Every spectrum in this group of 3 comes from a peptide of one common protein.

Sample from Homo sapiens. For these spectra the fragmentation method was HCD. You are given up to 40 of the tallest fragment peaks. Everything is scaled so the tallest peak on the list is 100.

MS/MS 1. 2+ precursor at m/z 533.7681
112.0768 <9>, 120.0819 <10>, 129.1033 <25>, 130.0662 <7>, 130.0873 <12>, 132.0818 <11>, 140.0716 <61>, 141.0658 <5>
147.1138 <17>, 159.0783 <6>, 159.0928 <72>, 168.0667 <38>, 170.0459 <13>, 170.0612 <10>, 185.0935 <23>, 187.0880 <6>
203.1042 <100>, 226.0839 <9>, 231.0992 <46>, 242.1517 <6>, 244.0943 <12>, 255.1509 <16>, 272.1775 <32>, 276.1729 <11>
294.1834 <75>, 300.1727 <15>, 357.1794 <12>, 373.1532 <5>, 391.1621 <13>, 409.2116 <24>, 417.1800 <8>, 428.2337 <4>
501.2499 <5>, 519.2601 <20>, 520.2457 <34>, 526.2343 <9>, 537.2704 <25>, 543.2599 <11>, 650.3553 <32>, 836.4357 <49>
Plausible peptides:
1) TEWIQDFK 99%
Ions assigned:
  203.1042 a2
  294.1834 y2
  159.0928 imm(W)
  836.4357 y6
  231.0992 b2
  520.2457 y4-NH3
  650.3553 y5
  272.1775 int. WI-CO
  537.2704 y4
  129.1033 y1-H2O
  409.2116 y3
  519.2601 y4-H2O
  147.1138 y1
  300.1727 int. WI
  391.1621 int. QDF
  357.1794 int. IQD
  244.0943 int. QD
  130.0873 y1-NH3
  543.2599 int. WIQD
  276.1729 y2-H2O
  120.0819 imm(F)
  417.1800 b3
  242.1517 int. IQ
  428.2337 int. WIQ

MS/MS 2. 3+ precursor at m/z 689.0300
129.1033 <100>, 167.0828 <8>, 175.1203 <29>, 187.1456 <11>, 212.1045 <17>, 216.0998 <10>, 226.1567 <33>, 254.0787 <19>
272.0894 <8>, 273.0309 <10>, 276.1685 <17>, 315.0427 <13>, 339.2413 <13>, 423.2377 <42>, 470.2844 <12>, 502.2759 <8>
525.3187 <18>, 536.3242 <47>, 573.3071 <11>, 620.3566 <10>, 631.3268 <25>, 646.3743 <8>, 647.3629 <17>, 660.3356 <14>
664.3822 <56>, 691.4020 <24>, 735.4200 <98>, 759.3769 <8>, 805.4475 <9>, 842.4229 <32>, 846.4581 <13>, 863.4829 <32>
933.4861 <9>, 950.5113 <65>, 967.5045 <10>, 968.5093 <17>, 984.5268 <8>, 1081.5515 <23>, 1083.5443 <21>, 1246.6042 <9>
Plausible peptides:
1) PKLMKEEQMSQAQLFTR 98%
Ions assigned:
  735.4200 y6
  950.5113 y8
  664.3822 y5
  536.3242 y4
  423.2377 y3
  226.1567 b2
  863.4829 y7
  175.1203 y1
  1081.5515 y9
  276.1685 y2
  339.2413 b3
  846.4581 y7-NH3
  470.2844 b4
  967.5045 b8-NH3
  216.0998 int. SQ
  933.4861 y8-NH3
  984.5268 b8
  502.2759 int. LMKE
  646.3743 y5-H2O

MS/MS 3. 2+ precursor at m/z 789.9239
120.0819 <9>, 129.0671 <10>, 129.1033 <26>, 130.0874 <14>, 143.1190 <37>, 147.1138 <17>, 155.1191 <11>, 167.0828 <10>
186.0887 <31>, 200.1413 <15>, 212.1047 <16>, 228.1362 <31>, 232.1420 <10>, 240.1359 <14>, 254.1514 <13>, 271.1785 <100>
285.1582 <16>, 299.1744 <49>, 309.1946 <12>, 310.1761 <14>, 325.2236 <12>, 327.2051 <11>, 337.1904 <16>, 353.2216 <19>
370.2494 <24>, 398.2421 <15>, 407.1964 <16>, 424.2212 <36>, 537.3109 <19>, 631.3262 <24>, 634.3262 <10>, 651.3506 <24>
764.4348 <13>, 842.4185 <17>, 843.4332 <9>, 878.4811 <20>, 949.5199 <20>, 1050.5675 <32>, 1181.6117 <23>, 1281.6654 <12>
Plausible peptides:
1) AGGIVMTANLNINYK 99%
Ions assigned:
  271.1785 a4
  299.1744 b4
  424.2212 y3
  1050.5675 y9
  228.1362 int. NL
  186.0887 b3
  129.1033 y1-H2O
  370.2494 a5
  651.3506 y5
  1181.6117 y10
  949.5199 y8
  878.4811 y7
  537.3109 y4
  147.1138 y1
  407.1964 y3-NH3
  200.1413 int. NL-CO
  398.2421 b5
  310.1761 y2
  130.0874 y1-NH3
  764.4348 y6
  327.2051 int. GGIV
  129.0671 b2
  634.3262 y5-NH3

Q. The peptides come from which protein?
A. Acyl-coenzyme A thioesterase THEM4 (THEM4, Q5T1C6).

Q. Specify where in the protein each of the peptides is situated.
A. TEWIQDFK (84-91), PKLMKEEQMSQAQLFTR (97-113), AGGIVMTANLNINYK (171-185).

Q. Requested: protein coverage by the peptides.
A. Together they cover 40 out of 240 residues (17%).